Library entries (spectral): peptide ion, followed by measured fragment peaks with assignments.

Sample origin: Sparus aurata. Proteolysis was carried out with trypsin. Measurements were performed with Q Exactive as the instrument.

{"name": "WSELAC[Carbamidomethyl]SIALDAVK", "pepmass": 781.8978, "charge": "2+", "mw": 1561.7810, "mz": [110.071, 120.080, 129.101, 130.064, 130.086, 132.080, 136.075, 147.112, 159.091, 170.059, 173.127, 175.118, 201.122, 215.138, 217.080, 228.112, 246.122, 246.179, 256.106, 257.090, 274.116, 317.216, 330.163, 368.121, 385.148, 386.130, 403.158, 432.242, 499.214, 545.325, 616.361, 729.445, 816.477, 913.399, 974.469, 976.506, 1047.542, 1160.626, 1289.670, 1376.698], "height": [9, 16, 20, 39, 14, 13, 24, 24, 100, 13, 10, 10, 13, 13, 17, 10, 11, 10, 20, 19, 21, 16, 20, 12, 54, 13, 26, 20, 10, 19, 34, 14, 32, 9, 15, 57, 64, 23, 16, 18], "ann": ["", "", "y1-H2O", "", "y1-NH3", "", "", "y1", "imm. W", "", "int(SI-CO)", "", "int(SI)", "", "int(SE)", "", "a2", "y2", "b2-H2O", "", "b2", "y3", "int(SEL)", "", "b3-H2O", "", "b3", "y4", "", "y5", "y6", "y7", "y8", "", "", "y9", "y10", "y11", "y12", "y13"]}
Reliability: 0.99

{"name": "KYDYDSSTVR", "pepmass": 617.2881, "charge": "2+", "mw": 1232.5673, "mz": [86.096, 88.039, 101.071, 101.107, 110.071, 129.101, 130.085, 133.042, 136.075, 141.101, 147.112, 158.091, 169.096, 169.132, 173.127, 175.070, 175.118, 186.086, 203.065, 230.111, 247.142, 248.158, 421.701, 549.295, 553.305, 581.277, 605.284, 608.774, 664.322, 718.368, 734.326, 735.327, 745.340, 827.383, 842.395, 942.408, 947.433, 965.426, 1064.493, 1105.470], "height": [20, 10, 10, 12, 11, 100, 10, 11, 37, 17, 20, 7, 27, 14, 8, 20, 26, 13, 12, 12, 13, 10, 15, 24, 20, 13, 17, 11, 13, 14, 8, 9, 15, 24, 11, 53, 15, 18, 8, 38], "ann": ["", "imm. D", "", "a1", "", "", "", "", "imm. Y", "", "", "y1-NH3", "", "", "", "", "y1", "", "", "", "", "", "", "y5", "", "", "", "precursor-NH3++", "y6", "", "", "", "", "y7", "", "y8", "", "", "", "y9"]}
Reliability: 0.99

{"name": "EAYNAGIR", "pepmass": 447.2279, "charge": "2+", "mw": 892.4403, "mz": [70.065, 71.086, 72.081, 73.047, 74.060, 84.045, 84.081, 85.101, 86.097, 87.055, 91.057, 102.055, 110.071, 129.102, 130.086, 136.075, 147.112, 149.023, 155.081, 158.092, 167.033, 167.055, 171.112, 173.091, 175.118, 183.075, 201.086, 207.112, 278.112, 288.201, 345.222, 359.026, 360.027, 361.023, 415.159, 416.259, 513.275, 530.302, 676.336, 693.363], "height": [21, 5, 15, 4, 4, 12, 12, 6, 46, 4, 17, 14, 4, 11, 5, 100, 9, 43, 17, 4, 9, 10, 4, 20, 20, 10, 8, 4, 9, 5, 21, 12, 19, 26, 5, 26, 17, 30, 4, 15], "ann": ["", "", "", "", "", "imm. E-H2O", "", "", "imm. L/I", "imm. N", "", "a1", "", "", "", "imm. Y", "", "", "", "y1-NH3", "", "", "int(GI)", "a2", "y1", "b2-H2O", "b2", "", "int(YN)", "y2", "y3", "", "", "", "", "y4", "y5-NH3", "y5", "y6-NH3", "y6"]}
Reliability: 0.99